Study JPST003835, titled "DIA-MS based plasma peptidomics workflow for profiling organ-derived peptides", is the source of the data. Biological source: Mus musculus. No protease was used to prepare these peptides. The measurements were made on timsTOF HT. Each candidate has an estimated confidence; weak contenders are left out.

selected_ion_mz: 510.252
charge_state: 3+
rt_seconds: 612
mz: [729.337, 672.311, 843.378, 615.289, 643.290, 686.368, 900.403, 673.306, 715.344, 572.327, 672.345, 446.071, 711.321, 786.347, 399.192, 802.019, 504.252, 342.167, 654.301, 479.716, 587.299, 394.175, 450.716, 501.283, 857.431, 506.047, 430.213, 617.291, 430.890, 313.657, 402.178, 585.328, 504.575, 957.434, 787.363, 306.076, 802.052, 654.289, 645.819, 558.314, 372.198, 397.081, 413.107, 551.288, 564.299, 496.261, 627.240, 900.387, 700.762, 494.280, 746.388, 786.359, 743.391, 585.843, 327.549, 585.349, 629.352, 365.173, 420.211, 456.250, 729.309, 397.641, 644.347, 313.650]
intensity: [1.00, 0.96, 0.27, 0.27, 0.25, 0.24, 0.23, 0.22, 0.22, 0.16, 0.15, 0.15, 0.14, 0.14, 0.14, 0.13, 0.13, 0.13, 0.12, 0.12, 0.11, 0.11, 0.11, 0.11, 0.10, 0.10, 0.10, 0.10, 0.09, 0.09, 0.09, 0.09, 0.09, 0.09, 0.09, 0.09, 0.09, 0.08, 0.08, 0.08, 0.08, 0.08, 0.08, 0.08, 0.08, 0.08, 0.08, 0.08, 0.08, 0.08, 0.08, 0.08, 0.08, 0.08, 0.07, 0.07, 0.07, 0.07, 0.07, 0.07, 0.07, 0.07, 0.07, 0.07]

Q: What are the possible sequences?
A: VKMAAAGGGGGGGRYYG
Match confidence: high, 99%

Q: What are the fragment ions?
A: 365.17 y7++; 372.20 b9++; 420.21 b11-H2O++; 501.28 b5; 504.25 p-H2O+++; 504.58 p-NH3+++; 564.30 b14++; 572.33 b6; 615.29 y5; 629.35 b7; 645.82 b15++; 672.31 y6; 686.37 b8; 715.34 y16++; 729.34 y7; 743.39 b9; 786.36 y8; 843.38 y9; 857.43 b11; 900.40 y10; 957.43 y11

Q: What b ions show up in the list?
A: b5, b6, b7, b8, b9, b11, b14 and b15.

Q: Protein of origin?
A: Heterogeneous nuclear ribonucleoprotein L (Hnrnpl, Q8R081), residues 33 to 49.